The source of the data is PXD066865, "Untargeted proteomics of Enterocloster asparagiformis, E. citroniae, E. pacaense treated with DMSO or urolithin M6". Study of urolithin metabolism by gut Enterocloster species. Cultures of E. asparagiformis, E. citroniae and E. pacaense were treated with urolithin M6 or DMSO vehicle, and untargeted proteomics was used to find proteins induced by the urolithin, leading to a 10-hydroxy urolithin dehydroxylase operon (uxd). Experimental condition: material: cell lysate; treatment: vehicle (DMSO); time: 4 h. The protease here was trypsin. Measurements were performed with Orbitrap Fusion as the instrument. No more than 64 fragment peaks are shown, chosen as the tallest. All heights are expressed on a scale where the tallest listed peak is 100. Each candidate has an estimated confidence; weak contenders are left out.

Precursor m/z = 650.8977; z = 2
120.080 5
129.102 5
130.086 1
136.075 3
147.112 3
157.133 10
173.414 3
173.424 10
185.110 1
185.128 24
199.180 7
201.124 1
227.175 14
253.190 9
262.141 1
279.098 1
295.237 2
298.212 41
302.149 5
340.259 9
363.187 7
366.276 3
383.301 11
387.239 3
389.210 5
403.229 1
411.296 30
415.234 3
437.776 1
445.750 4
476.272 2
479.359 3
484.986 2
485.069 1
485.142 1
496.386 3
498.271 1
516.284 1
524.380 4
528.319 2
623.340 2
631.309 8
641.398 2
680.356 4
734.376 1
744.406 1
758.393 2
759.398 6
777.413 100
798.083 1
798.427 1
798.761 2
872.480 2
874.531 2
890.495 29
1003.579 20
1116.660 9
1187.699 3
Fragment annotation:
mz,ion
777.41,y7
298.21,b3
411.30,b4
890.50,y8
185.13,b2
1003.58,y9
227.18,int IL
383.30,a4
157.13,a2
340.26,int ILL
1116.66,y10
631.31,int PGFITD
199.18,int IL-CO
363.19,y3
759.40,y7-H2O
120.08,Imm-F
129.10,y1-H2O
302.15,int PGF
389.21,y7^2+
524.38,b5
445.75,y8^2+
680.36,y6
1187.70,y11
415.23,int LPGF
496.39,a5
147.11,y1
623.34,y5
476.27,y4
872.48,y8-H2O
516.28,int PGFIT
262.14,y2
130.09,y1-NH3
Ranked matches:
  IAILLPGFITDK (99%)
Mods: none | Chemical formula: C63H105N13O16 | Calculated monoisotopic mass: 1299.7802 Da | Bond coverage: 11 of 11 | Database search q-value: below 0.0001 | Residues the ladder does not order: none